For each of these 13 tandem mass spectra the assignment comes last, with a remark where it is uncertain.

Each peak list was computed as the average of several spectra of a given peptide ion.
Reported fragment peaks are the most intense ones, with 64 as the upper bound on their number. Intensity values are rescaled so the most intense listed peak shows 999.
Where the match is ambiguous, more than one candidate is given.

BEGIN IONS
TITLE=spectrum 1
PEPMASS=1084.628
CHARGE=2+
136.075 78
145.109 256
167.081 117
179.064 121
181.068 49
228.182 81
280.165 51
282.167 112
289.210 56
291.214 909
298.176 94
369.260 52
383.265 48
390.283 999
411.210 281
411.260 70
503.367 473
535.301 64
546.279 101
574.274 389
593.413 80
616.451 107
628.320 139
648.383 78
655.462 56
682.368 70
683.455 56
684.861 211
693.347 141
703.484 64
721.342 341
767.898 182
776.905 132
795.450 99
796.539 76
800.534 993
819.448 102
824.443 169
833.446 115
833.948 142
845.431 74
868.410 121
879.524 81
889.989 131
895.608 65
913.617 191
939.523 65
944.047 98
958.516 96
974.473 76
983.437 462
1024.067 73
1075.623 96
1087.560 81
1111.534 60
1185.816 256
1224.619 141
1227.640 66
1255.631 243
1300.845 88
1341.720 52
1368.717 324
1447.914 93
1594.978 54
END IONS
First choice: [iTRAQ4plex]-HEYFFDK[iTRAQ4plex]LPSIIVK[iTRAQ4plex]
Confidence: confident, 99%
Mods: an iTRAQ 4-plex tag on the N-terminus, an iTRAQ 4-plex tag on K7 and an iTRAQ 4-plex tag on K14 | Backbone bonds with an ion: 13 of 13
Assignments:
390.28 y2
800.53 y6
291.21 y1
503.37 y3
983.44 b6
574.27 b3
721.34 b4
1368.72 b8
411.21 b2
145.11 intact tag
1185.82 y8
1255.63 b7
684.86 b8++
913.62 y7
767.90 b10-H2O++
824.44 b11-H2O++
833.95 b11++ M+1
693.35 a4
628.32 b7++
776.91 b10++
889.99 b12++
868.41 b5
833.45 b11++
282.17 b1
616.45 y4
546.28 a3
944.05 y13++
1075.62 precursor-H2O++
298.18 int. LPS
1447.91 y10
1300.85 y9
879.52 y12++
593.41 y8++
136.08 Imm-Y
648.38 int. FDK[iTRAQ4plex]L
682.37 int. FFDK[iTRAQ4plex]
411.26 int. LPSI
1227.64 a7
895.61 y7-H2O
939.52 b13++
703.48 y5
535.30 int. FDK[iTRAQ4plex]
1594.98 y11
280.17 int. LPS-H2O

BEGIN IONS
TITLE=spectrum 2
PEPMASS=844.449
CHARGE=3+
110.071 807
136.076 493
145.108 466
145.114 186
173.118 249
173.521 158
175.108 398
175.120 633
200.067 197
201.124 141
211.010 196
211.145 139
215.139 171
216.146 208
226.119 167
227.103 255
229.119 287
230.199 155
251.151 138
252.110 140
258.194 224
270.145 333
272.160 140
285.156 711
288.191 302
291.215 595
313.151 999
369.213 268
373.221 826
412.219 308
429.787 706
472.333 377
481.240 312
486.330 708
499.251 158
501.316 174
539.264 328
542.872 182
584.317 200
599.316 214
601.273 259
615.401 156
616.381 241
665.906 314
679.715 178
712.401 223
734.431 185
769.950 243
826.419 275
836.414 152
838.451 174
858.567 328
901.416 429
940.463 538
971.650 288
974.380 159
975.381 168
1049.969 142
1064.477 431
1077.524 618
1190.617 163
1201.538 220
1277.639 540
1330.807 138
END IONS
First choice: [iTRAQ4plex]-LK[iTRAQ4plex]LTNIIMDHYNNTFYSR
Confidence: probable, 90%
Mods: an iTRAQ 4-plex tag on the N-terminus and an iTRAQ 4-plex tag on K2 | Backbone bonds with an ion: 8 of 17 | Protein: Merozoite surface protein P12 (PF12, C6KSX0)
Assignments:
110.07 Imm-H
486.33 b6++
429.79 b5++
175.12 y1
136.08 Imm-Y
145.11 intact tag
1064.48 y8
901.42 y7
858.57 b5
665.91 b9++
971.65 b6
601.27 y9++
258.19 b1
1201.54 y9
734.43 b10++
542.87 b7++
838.45 precursor-H2O+++
230.20 a1
1330.81 b9

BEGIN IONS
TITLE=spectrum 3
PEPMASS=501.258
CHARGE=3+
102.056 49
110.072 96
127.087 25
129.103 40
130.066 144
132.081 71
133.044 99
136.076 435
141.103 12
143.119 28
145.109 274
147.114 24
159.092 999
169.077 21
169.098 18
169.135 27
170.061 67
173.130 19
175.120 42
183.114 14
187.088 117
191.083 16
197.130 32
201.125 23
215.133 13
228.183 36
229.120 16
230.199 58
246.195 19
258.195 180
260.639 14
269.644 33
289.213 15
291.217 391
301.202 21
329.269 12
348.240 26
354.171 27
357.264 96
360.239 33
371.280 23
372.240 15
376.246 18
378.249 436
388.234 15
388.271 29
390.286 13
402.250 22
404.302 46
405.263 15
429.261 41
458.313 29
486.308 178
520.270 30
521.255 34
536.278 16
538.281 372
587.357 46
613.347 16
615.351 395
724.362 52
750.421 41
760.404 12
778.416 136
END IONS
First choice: [iTRAQ4plex]-IVEEYWC[Carbamidomethyl]SK[iTRAQ4plex]
Confidence: confident, 99%
Mods: an iTRAQ 4-plex tag on the N-terminus, carbamidomethylation on C7 and an iTRAQ 4-plex tag on K9 | Backbone bonds with an ion: 8 of 8
Assignments:
159.09 Imm-W
378.25 y2
136.08 Imm-Y
615.35 b4
291.22 y1
538.28 y3
145.11 intact tag
258.20 b1
486.31 b3
778.42 b5
133.04 Imm-C(cam)
357.26 b2
230.20 a1
724.36 y4
102.06 Imm-E
587.36 a4
750.42 a5
521.26 y3-NH3
269.64 y3++
360.24 y2-H2O
520.27 y3-H2O
458.31 a3
354.17 y4-NH3++
201.13 int. VE-CO
229.12 int. VE
260.64 y3-H2O++
329.27 a2
760.40 b5-H2O

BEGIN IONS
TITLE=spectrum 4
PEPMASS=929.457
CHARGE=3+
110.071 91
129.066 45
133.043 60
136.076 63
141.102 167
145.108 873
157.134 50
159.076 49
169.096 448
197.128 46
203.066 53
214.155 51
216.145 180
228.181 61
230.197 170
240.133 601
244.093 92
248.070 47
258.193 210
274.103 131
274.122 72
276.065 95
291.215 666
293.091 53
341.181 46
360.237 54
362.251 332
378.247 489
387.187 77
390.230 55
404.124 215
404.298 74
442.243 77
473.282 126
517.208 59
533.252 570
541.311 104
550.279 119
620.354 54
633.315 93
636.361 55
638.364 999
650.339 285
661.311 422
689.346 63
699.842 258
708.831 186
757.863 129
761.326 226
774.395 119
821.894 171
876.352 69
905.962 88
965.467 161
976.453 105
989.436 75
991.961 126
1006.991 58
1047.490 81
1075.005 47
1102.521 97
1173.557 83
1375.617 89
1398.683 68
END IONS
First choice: [iTRAQ4plex]-IC[Carbamidomethyl]DQISDAILDSC[Carbamidomethyl]LREDPYSK[iTRAQ4plex]
Confidence: confident, 99%
Mods: an iTRAQ 4-plex tag on the N-terminus, carbamidomethylation on C2, carbamidomethylation on C13 and an iTRAQ 4-plex tag on K21 | Backbone bonds with an ion: 11 of 20
Assignments:
638.36 y4
145.11 intact tag
291.22 y1
533.25 b3
378.25 y2
661.31 b4
699.84 y10++
404.12 int. C[Carbamidomethyl]DQ
258.19 b1
230.20 a1
274.10 int. SDA
774.40 b5
976.45 b7
541.31 y3
276.07 int. C[Carbamidomethyl]D
633.32 a4
244.09 int. DQ
905.96 y14++
1047.49 b8
387.19 int. ISDA
274.12 int. C[Carbamidomethyl]L
1398.68 y10
136.08 Imm-Y
133.04 Imm-C(cam)
517.21 int. C[Carbamidomethyl]DQI
1006.99 y16++
390.23 a2
360.24 y2-H2O
620.35 y4-H2O
203.07 int. SD
1075.01 b17++
248.07 int. SC[Carbamidomethyl]

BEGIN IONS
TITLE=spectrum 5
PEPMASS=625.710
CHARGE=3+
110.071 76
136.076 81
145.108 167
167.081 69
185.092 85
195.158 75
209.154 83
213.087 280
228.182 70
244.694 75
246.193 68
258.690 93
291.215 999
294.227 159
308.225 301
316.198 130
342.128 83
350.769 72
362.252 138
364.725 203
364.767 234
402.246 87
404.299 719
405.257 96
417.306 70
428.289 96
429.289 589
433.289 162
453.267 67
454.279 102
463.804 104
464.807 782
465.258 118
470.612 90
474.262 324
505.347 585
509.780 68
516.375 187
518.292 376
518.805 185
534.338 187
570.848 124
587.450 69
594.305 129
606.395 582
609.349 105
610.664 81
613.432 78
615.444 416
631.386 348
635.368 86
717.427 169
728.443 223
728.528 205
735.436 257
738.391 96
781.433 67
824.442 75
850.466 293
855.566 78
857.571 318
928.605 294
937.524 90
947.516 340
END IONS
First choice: [iTRAQ4plex]-K[iTRAQ4plex]VVLEAPDETTLK[iTRAQ4plex]
Confidence: confident, 99%
Mods: an iTRAQ 4-plex tag on the N-terminus, an iTRAQ 4-plex tag on K1 and an iTRAQ 4-plex tag on K13 | Backbone bonds with an ion: 12 of 12
Assignments:
291.22 y1
464.81 b6++
404.30 y2
429.29 b5++
505.35 y3
606.40 y4
615.44 b3
947.52 y7
474.26 y7++
857.57 b5
308.23 b3++
928.61 b6
850.47 y6
213.09 int. PD
735.44 y5
364.77 b4++
728.53 b4
516.38 b2
717.43 y5-H2O
145.11 intact tag
570.85 b8++
465.26 y7-H2O++
258.69 b2++
635.37 b9++
185.09 int. PD-CO
342.13 int. PDE
209.15 b1++
417.31 b1
587.45 a3
509.78 y8++

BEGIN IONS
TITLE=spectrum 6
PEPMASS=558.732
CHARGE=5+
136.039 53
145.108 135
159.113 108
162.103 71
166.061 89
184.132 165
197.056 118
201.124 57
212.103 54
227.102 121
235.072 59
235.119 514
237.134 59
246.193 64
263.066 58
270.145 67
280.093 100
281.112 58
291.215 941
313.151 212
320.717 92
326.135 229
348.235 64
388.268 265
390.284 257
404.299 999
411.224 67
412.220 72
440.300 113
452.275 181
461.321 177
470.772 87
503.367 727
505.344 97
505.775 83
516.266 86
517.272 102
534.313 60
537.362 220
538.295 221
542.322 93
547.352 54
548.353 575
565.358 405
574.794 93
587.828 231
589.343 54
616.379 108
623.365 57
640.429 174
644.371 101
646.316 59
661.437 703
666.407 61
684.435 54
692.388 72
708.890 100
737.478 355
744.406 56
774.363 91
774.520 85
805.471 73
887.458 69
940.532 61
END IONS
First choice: [iTRAQ4plex]-LHGLFLDIQEK[iTRAQ4plex]DELIPHVIK[iTRAQ4plex]
Confidence: probable, 90%
Mods: an iTRAQ 4-plex tag on the N-terminus, an iTRAQ 4-plex tag on K11 and an iTRAQ 4-plex tag on K20 | Backbone bonds with an ion: 8 of 19
Assignments:
404.30 y2
291.22 y1
503.37 y3
565.36 b4
737.48 y5
537.36 a4
452.28 b3
640.43 y4
145.11 intact tag
517.27 int. EK[iTRAQ4plex]D
320.72 y4++
470.77 b7++
940.53 b7
646.32 int. EK[iTRAQ4plex]DE
547.35 b4-H2O

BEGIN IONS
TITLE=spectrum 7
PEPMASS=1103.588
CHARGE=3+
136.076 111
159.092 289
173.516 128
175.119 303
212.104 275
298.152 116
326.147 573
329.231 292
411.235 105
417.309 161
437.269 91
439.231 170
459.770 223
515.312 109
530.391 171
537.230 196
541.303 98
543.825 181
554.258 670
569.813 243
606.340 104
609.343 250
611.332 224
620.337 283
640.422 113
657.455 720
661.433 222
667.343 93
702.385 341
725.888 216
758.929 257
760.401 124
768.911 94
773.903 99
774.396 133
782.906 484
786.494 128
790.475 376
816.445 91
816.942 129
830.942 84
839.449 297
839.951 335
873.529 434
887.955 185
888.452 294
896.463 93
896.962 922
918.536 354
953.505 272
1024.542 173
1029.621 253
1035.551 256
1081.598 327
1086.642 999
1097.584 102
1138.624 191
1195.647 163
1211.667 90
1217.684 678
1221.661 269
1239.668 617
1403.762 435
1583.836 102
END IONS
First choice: [iTRAQ4plex]-K[iTRAQ4plex]LMEQYGTPNNIDIWMGGVSEPLK[iTRAQ4plex]R
Confidence: confident, 99%
Mods: an iTRAQ 4-plex tag on the N-terminus, an iTRAQ 4-plex tag on K1 and an iTRAQ 4-plex tag on K24 | Backbone bonds with an ion: 20 of 24
Assignments:
1086.64 y9
896.96 b13++
657.46 y4
1217.68 y10
554.26 int. PNNID
1239.67 b8
326.15 int. PNN
782.91 b11++
1403.76 y11
873.53 y6
790.48 b4
918.54 b5
702.39 y11++
839.95 b12++ M+1
1081.60 b6
175.12 y1
839.45 b12++
888.45 b13-NH3++
329.23 y4++
159.09 Imm-W
620.34 b8++
212.10 int. PN
953.51 b14++
1221.66 b8-H2O
758.93 y12++
1035.55 y17++
1029.62 y8
609.34 y10++
569.81 b7++
611.33 b8-H2O++
459.77 b5++
661.43 b3
725.89 b10++
1138.62 b7
887.96 b13-H2O++
543.83 y9++
530.39 b2
439.23 int. PNNI
417.31 b1
774.40 b11-NH3++
816.94 y13++ M+1
786.49 y5
640.42 y4-NH3
136.08 Imm-Y
515.31 y8++
1097.58 precursor-H2O+++
773.90 b11-H2O++
541.30 b6++
667.34 int. PNNIDI
816.45 y13++
437.27 y6++
1211.67 a8
830.94 b12-NH3++

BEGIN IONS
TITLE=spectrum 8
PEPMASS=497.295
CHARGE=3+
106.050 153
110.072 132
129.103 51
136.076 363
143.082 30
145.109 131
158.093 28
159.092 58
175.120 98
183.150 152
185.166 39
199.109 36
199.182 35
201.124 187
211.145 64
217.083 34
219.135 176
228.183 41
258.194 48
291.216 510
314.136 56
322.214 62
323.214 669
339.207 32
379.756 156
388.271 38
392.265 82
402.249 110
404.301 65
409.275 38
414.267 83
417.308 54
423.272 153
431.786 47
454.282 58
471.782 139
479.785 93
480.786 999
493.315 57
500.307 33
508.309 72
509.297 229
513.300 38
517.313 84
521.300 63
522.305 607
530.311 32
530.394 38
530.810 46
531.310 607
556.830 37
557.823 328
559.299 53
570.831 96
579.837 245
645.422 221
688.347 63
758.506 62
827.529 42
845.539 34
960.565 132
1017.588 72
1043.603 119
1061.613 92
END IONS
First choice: [iTRAQ4plex]-K[iTRAQ4plex]IDLSDTPLLS
Confidence: confident, 99%
Mods: an iTRAQ 4-plex tag on the N-terminus and an iTRAQ 4-plex tag on K1 | Backbone bonds with an ion: 10 of 10 | Protein: Glideosome-associated protein 45 (GAP45, Q8I5I8)
Assignments:
480.79 b6++
323.21 b3++
522.31 b7-H2O++
531.31 b7++
579.84 b8++
645.42 b3
201.12 y2-H2O
219.14 y2
379.76 b4++
106.05 y1
423.27 b5++
183.15 int. PL-CO
471.78 b6-H2O++
960.57 b6
145.11 intact tag
1043.60 b7-H2O
570.83 b8-H2O++
1061.61 b7
414.27 b5-H2O++
211.15 int. PL
758.51 b4
314.14 int. DTP
417.31 b1
827.53 b5-H2O
530.39 b2
199.11 int. TP
217.08 int. DT
845.54 b5

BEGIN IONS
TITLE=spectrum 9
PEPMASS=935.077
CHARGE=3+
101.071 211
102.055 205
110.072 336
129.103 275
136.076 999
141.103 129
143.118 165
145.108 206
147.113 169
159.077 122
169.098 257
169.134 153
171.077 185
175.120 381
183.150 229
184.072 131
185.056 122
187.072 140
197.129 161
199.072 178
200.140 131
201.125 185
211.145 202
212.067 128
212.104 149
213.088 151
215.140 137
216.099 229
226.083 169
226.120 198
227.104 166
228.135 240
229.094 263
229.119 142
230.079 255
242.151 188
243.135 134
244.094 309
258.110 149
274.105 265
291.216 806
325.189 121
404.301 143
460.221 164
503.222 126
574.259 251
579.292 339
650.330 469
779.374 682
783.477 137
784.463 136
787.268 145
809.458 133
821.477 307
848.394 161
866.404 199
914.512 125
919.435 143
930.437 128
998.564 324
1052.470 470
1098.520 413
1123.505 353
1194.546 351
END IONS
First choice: [iTRAQ4plex]-GTEFAESADAALQGDPALQDAGDSS[Phospho]R
Confidence: possible, 55%
Other possibilities: [iTRAQ4plex]-GTEFAESADAALQGDPALQDAGDS[Phospho]SR, possible, 40%
Positional isomers that this scan does not fully resolve.
Assignments (first sequence):
779.37 b6
1052.47 b9
650.33 b5
1098.52 y11-H3PO4
175.12 y1
1123.51 b10
1194.55 b11
579.29 b4
244.09 int. DAG
274.11 int. SAD
574.26 y6-H3PO4
101.07 Imm-Q
145.11 intact tag
102.06 Imm-E
866.40 b7
848.39 b7-H2O
258.11 int. ADA
787.27 y7
919.44 b8-H2O
930.44 y9-H3PO4
503.22 y5-H3PO4

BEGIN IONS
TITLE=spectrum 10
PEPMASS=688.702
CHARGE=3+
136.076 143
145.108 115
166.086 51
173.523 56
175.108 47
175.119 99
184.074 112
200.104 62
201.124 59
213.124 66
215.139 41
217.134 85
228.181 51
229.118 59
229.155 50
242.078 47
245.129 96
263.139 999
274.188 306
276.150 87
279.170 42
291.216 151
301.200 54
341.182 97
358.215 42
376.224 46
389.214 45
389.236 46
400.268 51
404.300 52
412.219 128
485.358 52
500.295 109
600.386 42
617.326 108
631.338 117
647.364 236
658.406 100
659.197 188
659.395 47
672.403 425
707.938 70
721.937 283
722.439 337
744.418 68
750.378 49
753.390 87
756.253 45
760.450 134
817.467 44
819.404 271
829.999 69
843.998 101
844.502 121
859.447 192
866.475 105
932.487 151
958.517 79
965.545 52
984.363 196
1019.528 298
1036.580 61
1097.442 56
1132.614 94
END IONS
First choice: [iTRAQ4plex]-LQNFIGSDIIMALDDVR
Confidence: confident, 99%
Mods: an iTRAQ 4-plex tag on the N-terminus | Backbone bonds with an ion: 11 of 16
Assignments:
274.19 y2
1019.53 b8
819.40 y7
647.36 b4
932.49 y8
760.45 b5
145.11 intact tag
500.30 b3
617.33 y5
175.12 y1
1132.61 b9
389.21 y3
817.47 b6
358.22 int. IIM

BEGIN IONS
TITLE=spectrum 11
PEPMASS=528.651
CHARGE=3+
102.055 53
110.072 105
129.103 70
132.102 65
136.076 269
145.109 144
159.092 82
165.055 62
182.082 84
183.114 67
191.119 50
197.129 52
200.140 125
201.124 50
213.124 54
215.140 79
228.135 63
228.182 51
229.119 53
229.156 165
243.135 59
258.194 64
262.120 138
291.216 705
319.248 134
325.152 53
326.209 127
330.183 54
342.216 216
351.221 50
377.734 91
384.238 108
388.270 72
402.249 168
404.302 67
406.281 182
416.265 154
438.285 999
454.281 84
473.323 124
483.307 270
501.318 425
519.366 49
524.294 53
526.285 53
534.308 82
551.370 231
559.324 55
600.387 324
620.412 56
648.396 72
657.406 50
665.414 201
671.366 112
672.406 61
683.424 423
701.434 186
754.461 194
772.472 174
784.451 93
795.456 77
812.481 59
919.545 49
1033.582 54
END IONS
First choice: [iTRAQ4plex]-IGSVVTAFNIFK[iTRAQ4plex]
Confidence: confident, 99%
Mods: an iTRAQ 4-plex tag on the N-terminus and an iTRAQ 4-plex tag on K12 | Backbone bonds with an ion: 10 of 11
Assignments:
438.29 y2
291.22 y1
501.32 b4
683.42 b6-H2O
600.39 b5
483.31 b4-H2O
551.37 y3
665.41 y4
754.46 b7-H2O
701.43 b6
772.47 b7
402.25 b3
145.11 intact tag
262.12 int. FN
200.14 int. NI-CO
473.32 a4
384.24 b3-H2O
795.46 y5-NH3
183.11 int. VT-H2O
258.19 b1
228.14 int. NI
812.48 y5
1033.58 b9
201.12 int. VT
919.55 b8

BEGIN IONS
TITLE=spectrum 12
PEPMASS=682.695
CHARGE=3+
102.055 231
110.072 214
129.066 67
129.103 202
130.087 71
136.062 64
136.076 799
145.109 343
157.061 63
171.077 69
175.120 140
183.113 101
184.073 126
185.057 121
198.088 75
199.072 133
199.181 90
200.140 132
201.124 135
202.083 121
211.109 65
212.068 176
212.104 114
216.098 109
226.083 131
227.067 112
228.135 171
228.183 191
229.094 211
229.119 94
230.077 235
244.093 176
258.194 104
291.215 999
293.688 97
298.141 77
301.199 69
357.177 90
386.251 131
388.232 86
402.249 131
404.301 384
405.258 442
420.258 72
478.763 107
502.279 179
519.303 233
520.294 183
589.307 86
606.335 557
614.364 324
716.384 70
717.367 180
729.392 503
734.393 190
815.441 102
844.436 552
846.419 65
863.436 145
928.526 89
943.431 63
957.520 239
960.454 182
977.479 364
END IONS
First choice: [iTRAQ4plex]-LQDIDNILNEQSNNK[iTRAQ4plex]
Confidence: confident, 99%
Mods: an iTRAQ 4-plex tag on the N-terminus and an iTRAQ 4-plex tag on K15 | Backbone bonds with an ion: 11 of 14
Assignments:
291.22 y1
606.34 y4
729.39 b5
405.26 y2
977.48 y7
145.11 intact tag
614.36 b4
519.30 y3
102.06 Imm-E
734.39 y5
960.45 y7-NH3
717.37 y5-NH3
502.28 y3-NH3
863.44 y6
386.25 b2
258.19 b1
357.18 int. QDI
589.31 y4-NH3
388.23 y2-NH3
716.38 y5-H2O

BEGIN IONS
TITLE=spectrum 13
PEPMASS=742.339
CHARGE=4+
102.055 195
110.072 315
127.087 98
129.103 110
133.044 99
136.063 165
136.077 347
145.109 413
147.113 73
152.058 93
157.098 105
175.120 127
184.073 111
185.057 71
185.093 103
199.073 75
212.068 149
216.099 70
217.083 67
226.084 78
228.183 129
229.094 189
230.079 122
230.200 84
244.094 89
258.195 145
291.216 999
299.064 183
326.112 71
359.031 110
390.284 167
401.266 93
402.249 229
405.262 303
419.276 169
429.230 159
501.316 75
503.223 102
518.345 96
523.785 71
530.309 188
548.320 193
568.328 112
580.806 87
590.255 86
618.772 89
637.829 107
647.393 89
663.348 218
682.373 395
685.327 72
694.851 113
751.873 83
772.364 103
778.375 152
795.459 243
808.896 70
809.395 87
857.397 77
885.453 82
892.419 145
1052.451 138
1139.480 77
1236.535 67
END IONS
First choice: [iTRAQ4plex]-IFYNIHNNNNNNNPSC[Carbamidomethyl]NDDEQK[iTRAQ4plex]
Confidence: confident, 99%
Mods: an iTRAQ 4-plex tag on the N-terminus, carbamidomethylation on C16 and an iTRAQ 4-plex tag on K22 | Backbone bonds with an ion: 20 of 21
Assignments:
291.22 y1
145.11 intact tag
682.37 b4
136.08 Imm-Y
110.07 Imm-H
405.26 b2
795.46 b5
402.25 y2-NH3
663.35 y4
102.06 Imm-E
548.32 y3
229.09 int. NN
530.31 y3-H2O
419.28 y2
778.38 y5
258.20 b1
892.42 y6
1052.45 y7
230.08 int. ND
694.85 b10++
568.33 b3
637.83 b9++
157.10 int. PS-CO
185.09 int. PS
133.04 Imm-C(cam)
401.27 y2-H2O
618.77 y9++
580.81 b8++
809.40 b12++ M+1
230.20 a1
751.87 b11++
1139.48 y8
857.40 b13-NH3++
523.79 b7++
808.90 b12++
1236.54 y9

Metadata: Organism of origin: Plasmodium falciparum. Fragmentation: HCD.